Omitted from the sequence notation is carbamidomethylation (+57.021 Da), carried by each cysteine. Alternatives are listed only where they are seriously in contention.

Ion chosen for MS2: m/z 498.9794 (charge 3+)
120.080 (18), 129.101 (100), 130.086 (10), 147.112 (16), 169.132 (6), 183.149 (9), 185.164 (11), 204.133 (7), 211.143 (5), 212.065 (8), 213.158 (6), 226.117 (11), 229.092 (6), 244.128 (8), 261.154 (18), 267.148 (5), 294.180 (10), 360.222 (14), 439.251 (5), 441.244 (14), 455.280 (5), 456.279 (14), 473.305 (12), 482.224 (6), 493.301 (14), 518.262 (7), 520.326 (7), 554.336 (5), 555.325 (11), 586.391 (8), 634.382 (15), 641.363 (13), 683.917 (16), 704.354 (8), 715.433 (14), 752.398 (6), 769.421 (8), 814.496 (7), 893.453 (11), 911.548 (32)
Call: KVLDKPVEILVGGK (99%)
Mods: none; Precursor mass error: -1.2 ppm; Explained intensity: 67%; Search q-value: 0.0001; Source protein: RNA helicase (ddx-46, Q965K2); Protein positions: 505-518; Taxon: Caenorhabditis elegans; Observed mass: 1493.916 Da; Residues whose order the peaks leave open: L3-D4
Assignments:
y1-H2O 129.10
y9 911.55
y3 261.15
y1 147.11
y13++ 683.92
y12++ 634.38
y4 360.22
y7 715.43
b4 456.28
precursor-NH3+++ 493.30
y5 473.31
internal VL-CO 185.16
y1-NH3 130.09
y3-NH3 244.13
y6 586.39
y2 204.13
y8 814.50
y10++ 520.33
internal VL 213.16
b4-NH3 439.25
b2-NH3 211.14

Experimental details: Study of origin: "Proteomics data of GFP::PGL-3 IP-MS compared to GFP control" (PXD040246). Derived from Caenorhabditis elegans. The sample: material: embryos; treatment: heat stress (26 °C); extract: GFP-Trap immunoprecipitation. Digestion was done with trypsin. MS instrument: Orbitrap Exploris 480 | fragmentation: HCD.